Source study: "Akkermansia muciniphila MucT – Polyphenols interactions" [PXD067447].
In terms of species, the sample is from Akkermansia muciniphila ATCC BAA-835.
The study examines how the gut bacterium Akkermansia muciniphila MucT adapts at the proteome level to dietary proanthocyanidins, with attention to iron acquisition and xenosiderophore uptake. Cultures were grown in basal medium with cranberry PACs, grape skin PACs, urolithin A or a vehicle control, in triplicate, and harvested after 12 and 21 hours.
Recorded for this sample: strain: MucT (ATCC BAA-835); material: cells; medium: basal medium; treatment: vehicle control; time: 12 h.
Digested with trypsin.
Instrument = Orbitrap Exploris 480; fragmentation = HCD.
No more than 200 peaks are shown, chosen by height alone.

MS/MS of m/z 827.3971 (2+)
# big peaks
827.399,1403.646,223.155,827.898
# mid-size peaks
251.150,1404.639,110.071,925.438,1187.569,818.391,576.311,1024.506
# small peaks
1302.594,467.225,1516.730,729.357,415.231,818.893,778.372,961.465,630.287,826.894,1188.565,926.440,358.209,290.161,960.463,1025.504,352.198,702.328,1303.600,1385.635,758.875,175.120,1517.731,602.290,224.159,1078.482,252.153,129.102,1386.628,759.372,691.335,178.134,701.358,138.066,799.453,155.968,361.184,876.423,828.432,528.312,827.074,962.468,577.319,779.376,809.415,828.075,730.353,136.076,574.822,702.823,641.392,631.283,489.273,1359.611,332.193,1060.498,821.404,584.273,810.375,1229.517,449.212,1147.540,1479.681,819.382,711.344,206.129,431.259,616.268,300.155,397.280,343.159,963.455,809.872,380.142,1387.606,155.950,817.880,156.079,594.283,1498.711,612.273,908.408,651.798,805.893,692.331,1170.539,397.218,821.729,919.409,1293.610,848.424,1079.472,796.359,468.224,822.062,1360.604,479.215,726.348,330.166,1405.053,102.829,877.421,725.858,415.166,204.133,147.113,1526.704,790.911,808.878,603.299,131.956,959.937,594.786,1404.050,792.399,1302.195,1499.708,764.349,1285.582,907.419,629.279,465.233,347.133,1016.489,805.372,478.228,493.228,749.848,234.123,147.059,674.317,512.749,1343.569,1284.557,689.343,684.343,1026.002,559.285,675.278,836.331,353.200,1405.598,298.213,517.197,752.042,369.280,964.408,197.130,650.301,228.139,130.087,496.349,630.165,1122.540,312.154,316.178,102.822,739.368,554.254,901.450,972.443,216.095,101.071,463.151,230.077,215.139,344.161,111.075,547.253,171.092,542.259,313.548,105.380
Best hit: HITDYVFSDSKGER
Assignment confidence: 0.99
Modified residues: none; Calculated mass: 1652.7794 Da; Mass error: +0.1 ppm; Intensity explained: 83%; Backbone bonds with an ion: 12 of 13; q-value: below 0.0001; Precursor neutral mass: 1652.780 Da; Order not shown by the fragments: G12-E13
Ion assignments:
* 110.07 = immonium H
* 111.08 = immonium H iso1
* 136.08 = immonium Y
* 175.12 = y(1)
* 197.13 = int IT-H2O
* 215.14 = int IT
* 223.16 = a(2)
* 224.16 = a(2) iso1
* 251.15 = b(2)
* 252.15 = b(2) iso1
* 312.15 = int ITD-H2O
* 330.17 = int ITD
* 352.20 = b(3)
* 353.20 = b(3) iso1
* 361.18 = y(3)
* 449.21 = b(4)-H2O
* 467.23 = b(4)
* 479.22 = int TDYV
* 489.27 = y(4)
* 493.23 = int ITDY
* 512.75 = y(9)++
* 559.29 = y(5)-NH3
* 576.31 = y(5)
* 577.32 = y(5) iso1
* 594.28 = y(10)++
* 594.79 = y(10)++ iso1
* 602.29 = a(5)
* 603.30 = a(5) iso1
* 612.27 = b(5)-H2O
* 630.29 = b(5)
* 651.80 = y(11)++
* 674.32 = y(6)-NH3
* 691.34 = y(6)
* 701.36 = a(6)
* 702.33 = y(12)++
* 702.82 = y(12)++ iso1
* 711.34 = b(6)-H2O
* 729.36 = b(6)
* 758.88 = y(13)++
* 759.37 = y(13)++ iso1
* 778.37 = y(7)
* 779.38 = y(7) iso1
* 818.39 = prec-H2O++
* 818.89 = prec-H2O++ iso1
* 827.40 = prec++
* 827.90 = prec++ iso1
* 876.42 = b(7)
* 877.42 = b(7) iso1
* 907.42 = y(8)-H2O
* 908.41 = y(8)-NH3
* 925.44 = y(8)
* 926.44 = y(8) iso1
* 963.46 = b(8)
* 1024.51 = y(9)
* 1025.50 = y(9) iso1
* 1078.48 = b(9)
* 1170.54 = y(10)-NH3
* 1187.57 = y(10)
* 1188.57 = y(10) iso1
* 1285.58 = y(11)-NH3
* 1293.61 = b(11)
* 1302.59 = y(11)
* 1303.60 = y(11) iso1
* 1385.64 = y(12)-H2O
* 1386.63 = y(12)-H2O iso1
* 1403.65 = y(12)
* 1404.64 = y(12) iso1
* 1479.68 = b(13)
* 1498.71 = y(13)-H2O
* 1499.71 = y(13)-H2O iso1
* 1516.73 = y(13)
* 1517.73 = y(13) iso1